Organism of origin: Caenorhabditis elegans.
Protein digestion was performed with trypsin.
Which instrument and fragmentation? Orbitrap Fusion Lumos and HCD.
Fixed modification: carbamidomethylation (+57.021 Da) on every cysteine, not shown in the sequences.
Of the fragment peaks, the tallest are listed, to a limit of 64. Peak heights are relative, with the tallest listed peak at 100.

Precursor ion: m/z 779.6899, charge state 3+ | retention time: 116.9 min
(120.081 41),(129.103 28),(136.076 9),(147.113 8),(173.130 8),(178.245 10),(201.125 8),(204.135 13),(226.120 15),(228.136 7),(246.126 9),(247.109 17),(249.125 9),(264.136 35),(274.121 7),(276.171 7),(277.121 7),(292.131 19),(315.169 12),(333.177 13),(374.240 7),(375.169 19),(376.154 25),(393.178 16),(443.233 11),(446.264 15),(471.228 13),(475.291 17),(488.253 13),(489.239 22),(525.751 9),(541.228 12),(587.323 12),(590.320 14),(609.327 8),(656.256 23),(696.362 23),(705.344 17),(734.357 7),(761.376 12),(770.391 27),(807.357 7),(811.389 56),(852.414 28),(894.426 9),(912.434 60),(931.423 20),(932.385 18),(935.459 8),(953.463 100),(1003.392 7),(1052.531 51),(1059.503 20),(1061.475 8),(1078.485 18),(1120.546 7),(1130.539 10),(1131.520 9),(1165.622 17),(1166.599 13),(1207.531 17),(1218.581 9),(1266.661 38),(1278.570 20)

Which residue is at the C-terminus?
K (lysine).

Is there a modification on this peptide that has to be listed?
Modified: yes (deamidation on N14).

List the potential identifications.
FKPQEGEDFEAFTN(deam)SYLEGK
Estimated confidence: 99%

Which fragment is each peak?
147.113 y1, 204.135 y2, 333.177 y3, 446.264 y4, 609.327 y5, 696.362 y6, 811.389 y7, 912.434 y8, 1059.503 y9, 1130.539 y10, 276.171 b2, 931.423 b8, 1078.485 b9, 1207.531 b10, 1278.570 b11, 129.103 y1-H2O, 315.169 y3-H2O, 894.426 y8-H2O, 1061.475 b9-NH3, 541.228 int(PQEGE), 656.256 int(PQEGED), 120.081 immonium F, 136.076 immonium Y

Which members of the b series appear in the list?
b2, b8, b9, b10 and b11.